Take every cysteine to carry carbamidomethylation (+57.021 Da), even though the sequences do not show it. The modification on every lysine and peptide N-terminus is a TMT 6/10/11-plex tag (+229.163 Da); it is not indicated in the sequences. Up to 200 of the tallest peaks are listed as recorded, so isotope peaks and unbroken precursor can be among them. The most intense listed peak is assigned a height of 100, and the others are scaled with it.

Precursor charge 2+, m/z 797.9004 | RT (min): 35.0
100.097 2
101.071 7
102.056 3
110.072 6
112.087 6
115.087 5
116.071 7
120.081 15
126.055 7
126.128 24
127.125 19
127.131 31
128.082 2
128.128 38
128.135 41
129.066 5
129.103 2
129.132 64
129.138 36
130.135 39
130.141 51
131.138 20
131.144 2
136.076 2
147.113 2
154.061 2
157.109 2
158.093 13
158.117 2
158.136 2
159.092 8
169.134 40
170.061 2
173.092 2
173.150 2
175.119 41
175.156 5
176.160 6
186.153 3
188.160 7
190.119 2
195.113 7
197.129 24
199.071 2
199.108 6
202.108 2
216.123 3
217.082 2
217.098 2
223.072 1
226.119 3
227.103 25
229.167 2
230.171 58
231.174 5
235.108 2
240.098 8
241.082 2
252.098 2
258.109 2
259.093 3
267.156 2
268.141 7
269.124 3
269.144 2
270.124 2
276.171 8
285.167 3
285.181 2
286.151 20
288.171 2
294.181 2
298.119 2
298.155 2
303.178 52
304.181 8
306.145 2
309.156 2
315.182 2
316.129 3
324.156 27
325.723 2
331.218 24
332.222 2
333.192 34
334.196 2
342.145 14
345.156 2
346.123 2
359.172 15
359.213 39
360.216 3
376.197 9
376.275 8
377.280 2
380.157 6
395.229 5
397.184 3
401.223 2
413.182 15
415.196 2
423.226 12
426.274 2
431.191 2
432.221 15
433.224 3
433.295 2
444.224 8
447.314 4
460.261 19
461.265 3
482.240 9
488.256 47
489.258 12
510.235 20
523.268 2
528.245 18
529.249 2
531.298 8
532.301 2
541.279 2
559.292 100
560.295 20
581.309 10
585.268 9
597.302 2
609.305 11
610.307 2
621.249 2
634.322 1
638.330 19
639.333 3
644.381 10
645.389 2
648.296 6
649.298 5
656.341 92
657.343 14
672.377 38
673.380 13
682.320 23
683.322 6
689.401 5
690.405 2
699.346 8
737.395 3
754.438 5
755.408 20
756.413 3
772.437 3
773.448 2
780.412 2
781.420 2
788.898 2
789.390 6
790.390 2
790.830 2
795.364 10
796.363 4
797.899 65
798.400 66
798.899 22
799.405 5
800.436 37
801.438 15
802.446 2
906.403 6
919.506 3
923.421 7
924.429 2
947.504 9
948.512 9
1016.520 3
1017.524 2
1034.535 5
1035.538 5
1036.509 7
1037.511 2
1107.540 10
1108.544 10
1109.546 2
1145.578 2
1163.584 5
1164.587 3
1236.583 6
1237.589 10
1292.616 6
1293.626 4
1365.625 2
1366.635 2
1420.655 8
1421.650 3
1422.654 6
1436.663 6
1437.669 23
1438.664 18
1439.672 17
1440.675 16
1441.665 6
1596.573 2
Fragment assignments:
y1 +R 175.119
y2 +Q 303.178
y3 +E 432.221
y5 +SE 648.296
y6 +F 795.364
y7 +Q 923.421
y8 +I 1036.509
y9 +A 1107.540
y10 +E 1236.583
b1 +E 359.213
b2 +E 488.256
b3 +A 559.292
b4 +I 672.377
b5 +Q 800.436
b6 +F 947.504
b7 +S 1034.535
b8 +E 1163.584
b9 +E 1292.616
y1-H2O 157.109
y1-NH3 158.093
y2-H2O 285.167
y2-NH3 286.151
y3-NH3 415.196
y7-NH3 906.403
b3-H2O 541.279
b7-H2O 1016.520
b8-H2O 1145.578
a1 331.218
a2 460.261
a3 531.298
a4 644.381
a5 772.437
a6 919.506
precursor-H2O 2+ 788.898
precursor-NH3 2+ 789.390
precursor 2+ 797.899
int. SE-H2O 199.071
int. SE 217.082
int. FS-H2O 217.098
int. FS 235.108
int. EQ-H2O 240.098
int. EE-H2O 241.082
int. EQ 258.109
int. EE 259.093
int. SEE 346.123
Imm-Q 101.071
Imm-E 102.056
Imm-R-NH3 112.087
Imm-F 120.081
cleaved tag 230.171
reporter ion 126.128
reporter ion 127.125
reporter ion 127.131
reporter ion 128.128
reporter ion 128.135
reporter ion 129.132
reporter ion 129.138
reporter ion 130.135
reporter ion 130.141
reporter ion 131.138
reporter ion 131.144
cleaved tag isotope 231.174
y2 isotope 304.181
a1 isotope 332.222
b1 isotope 360.216
y3 isotope 433.224
a2 isotope 461.265
b2 isotope 489.258
a3 isotope 532.301
b3 isotope 560.295
a4 isotope 645.389
y5 isotope 649.298
b4 isotope 673.380
a5 isotope 773.448
y6 isotope 796.363
precursor 2+ isotope 798.400
precursor 2+ 2nd isotope 798.899
precursor 2+ 3rd isotope 799.405
b5 isotope 801.438
b5 2nd isotope 802.446
y7 isotope 924.429
b6 isotope 948.512
b7-H2O isotope 1017.524
b7 isotope 1035.538
y8 isotope 1037.511
y9 isotope 1108.544
y9 2nd isotope 1109.546
b8 isotope 1164.587
y10 isotope 1237.589
b9 isotope 1293.626
Match: EEAIQFSEEQR (prob. 99%)
Chemical formula: C65[13C]4H108N17[15N]O25
Error: +1.6 ppm
Bonds covered: 10 of 10
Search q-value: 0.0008
Species: Mus musculus
Measured neutral mass: 1593.786 Da
Order taken from the database: none

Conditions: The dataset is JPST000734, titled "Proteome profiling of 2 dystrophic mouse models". Origin (species): Mus musculus. The sample: strain: C57BL/6 background; material: tibialis anterior muscle; health: mixed: healthy and Duchenne muscular dystrophy models; multiplexed genotypes: wild type, mdx, mdx52 (3 mice each); fraction: IEF fraction 18. Protein cleavage by trypsin. Precursors were fragmented using HCD; instrument: Q Exactive.